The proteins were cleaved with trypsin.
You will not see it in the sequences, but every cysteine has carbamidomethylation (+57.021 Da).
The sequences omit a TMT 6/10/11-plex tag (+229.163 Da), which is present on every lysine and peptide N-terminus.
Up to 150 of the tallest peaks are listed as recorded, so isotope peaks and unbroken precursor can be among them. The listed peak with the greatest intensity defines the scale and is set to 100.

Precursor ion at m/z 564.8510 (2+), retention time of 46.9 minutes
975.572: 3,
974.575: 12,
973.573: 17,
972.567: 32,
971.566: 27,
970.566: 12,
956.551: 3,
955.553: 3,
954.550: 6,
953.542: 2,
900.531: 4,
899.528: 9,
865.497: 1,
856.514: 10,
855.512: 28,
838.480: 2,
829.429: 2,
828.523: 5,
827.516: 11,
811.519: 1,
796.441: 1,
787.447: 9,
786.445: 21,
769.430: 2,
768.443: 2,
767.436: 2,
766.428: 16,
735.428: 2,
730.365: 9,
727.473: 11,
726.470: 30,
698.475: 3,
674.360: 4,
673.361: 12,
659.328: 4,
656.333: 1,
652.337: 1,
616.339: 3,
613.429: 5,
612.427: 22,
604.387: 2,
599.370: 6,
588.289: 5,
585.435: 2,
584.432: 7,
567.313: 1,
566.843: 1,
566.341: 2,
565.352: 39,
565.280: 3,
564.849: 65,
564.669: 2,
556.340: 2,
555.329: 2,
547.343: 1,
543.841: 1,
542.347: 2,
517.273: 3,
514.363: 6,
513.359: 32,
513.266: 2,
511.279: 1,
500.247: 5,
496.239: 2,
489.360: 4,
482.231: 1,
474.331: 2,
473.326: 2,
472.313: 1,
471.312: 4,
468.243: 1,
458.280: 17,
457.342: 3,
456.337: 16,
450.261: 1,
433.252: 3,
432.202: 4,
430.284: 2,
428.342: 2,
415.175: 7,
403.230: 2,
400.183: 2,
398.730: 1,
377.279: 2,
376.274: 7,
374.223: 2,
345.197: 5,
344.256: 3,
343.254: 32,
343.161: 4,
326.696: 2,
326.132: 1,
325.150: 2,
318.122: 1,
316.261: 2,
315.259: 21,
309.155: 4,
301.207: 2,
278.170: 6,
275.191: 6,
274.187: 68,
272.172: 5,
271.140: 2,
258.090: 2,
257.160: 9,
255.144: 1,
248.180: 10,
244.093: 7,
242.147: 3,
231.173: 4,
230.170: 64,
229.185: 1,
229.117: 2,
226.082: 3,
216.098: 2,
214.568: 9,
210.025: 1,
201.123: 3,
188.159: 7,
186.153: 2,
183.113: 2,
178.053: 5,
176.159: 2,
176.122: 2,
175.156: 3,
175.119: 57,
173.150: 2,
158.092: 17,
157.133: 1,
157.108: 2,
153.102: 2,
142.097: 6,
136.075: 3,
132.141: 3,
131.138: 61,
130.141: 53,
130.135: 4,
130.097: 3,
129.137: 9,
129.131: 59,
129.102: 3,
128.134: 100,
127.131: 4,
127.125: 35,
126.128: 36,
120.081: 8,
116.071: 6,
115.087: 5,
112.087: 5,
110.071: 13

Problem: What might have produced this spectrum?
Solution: LLGVNEVR
Estimated confidence: almost certain, 99%
Runners-up: none

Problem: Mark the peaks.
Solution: 175.12 y1, 274.19 y2, 403.23 y3, 517.27 y4, 616.34 y5, 673.36 y6, 786.45 y7, 343.25 b1, 456.34 b2, 513.36 b3, 612.43 b4, 726.47 b5, 855.51 b6, 157.11 y1-H2O, 158.09 y1-NH3, 257.16 y2-NH3, 500.25 y4-NH3, 656.33 y6-NH3, 838.48 b6-NH3, 315.26 a1, 428.34 a2, 584.43 a4, 698.48 a5, 827.52 a6, 556.34 precursor-NH3²⁺, 564.85 precursor²⁺, 201.12 int(EV-CO), 216.10 int(NE-CO), 226.08 int(NE-H2O), 229.12 int(EV), 244.09 int(NE), 271.14 int(GVN), 325.15 int(VNE-H2O), 343.16 int(VNE), 400.18 int(GVNE), 112.09 Imm-R-NH3, 230.17 cleaved tag, 126.13 reporter, 127.13 reporter, 127.13 reporter, 128.13 reporter, 129.13 reporter, 129.14 reporter, 130.14 reporter, 130.14 reporter, 131.14 reporter, 132.14 reporter M+1, 176.12 y1 M+1, 231.17 cleaved tag M+1, 275.19 y2 M+1, 316.26 a1 M+1, 344.26 b1 M+1, 457.34 b2 M+1, 514.36 b3 M+1, 565.35 precursor²⁺ M+1, 585.44 a4 M+1, 613.43 b4 M+1, 674.36 y6 M+1, 727.47 b5 M+1, 787.45 y7 M+1, 828.52 a6 M+1, 856.51 b6 M+1
Likely also present: DIPPNVVAAGVPCR/3 at m/z 565.31, with 432.20 y3, 458.28 b2, 555.33 b3, 588.29 y5, 659.33 y6, 730.37 y7, 766.43 b5, 829.43 y8, 865.50 b6